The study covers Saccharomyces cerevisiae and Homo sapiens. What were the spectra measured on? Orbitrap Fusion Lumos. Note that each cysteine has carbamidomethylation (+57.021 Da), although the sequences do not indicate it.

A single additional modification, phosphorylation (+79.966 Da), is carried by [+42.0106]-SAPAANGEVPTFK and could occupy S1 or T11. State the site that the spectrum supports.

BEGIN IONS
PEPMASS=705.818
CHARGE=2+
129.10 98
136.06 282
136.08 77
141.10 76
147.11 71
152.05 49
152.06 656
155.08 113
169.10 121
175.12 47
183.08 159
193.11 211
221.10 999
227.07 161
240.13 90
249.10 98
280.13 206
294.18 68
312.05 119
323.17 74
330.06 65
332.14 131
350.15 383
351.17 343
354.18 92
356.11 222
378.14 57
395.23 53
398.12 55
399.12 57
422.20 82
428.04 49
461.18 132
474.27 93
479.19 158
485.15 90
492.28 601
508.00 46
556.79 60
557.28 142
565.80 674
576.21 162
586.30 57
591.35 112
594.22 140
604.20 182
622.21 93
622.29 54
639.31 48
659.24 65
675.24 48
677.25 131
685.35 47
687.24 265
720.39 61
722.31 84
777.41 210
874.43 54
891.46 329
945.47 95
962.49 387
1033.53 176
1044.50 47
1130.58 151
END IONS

The ions y4 at 492.28, y11++ at 565.80 and y9 at 962.49 fit S1 and not T11. S1 is the site: [+42.0106]-S[+79.9663]APAANGEVPTFK.

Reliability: 99%
Peak identities: 147.11 y1 | 294.18 y2 | 395.23 y3 | 492.28 y4 | 591.35 y5 | 720.39 y6 | 777.41 y7 | 891.46 y8 | 962.49 y9 | 1033.53 y10 | 1130.58 y11 | 565.80 y11++ | 129.10 y1-H2O | 474.27 y4-H2O | 874.43 y8-NH3 | 945.47 y9-NH3 | 556.79 y11-H2O++ | 557.28 y11-NH3++ | 183.08 b2-H3PO4 | 280.13 b3-H3PO4 | 351.17 b4-H3PO4 | 422.20 b5-H3PO4 | 722.31 b8-H3PO4 | 141.10 internal-AP-CO | 169.10 internal-AP | 240.13 internal-APA | 354.18 internal-PAAN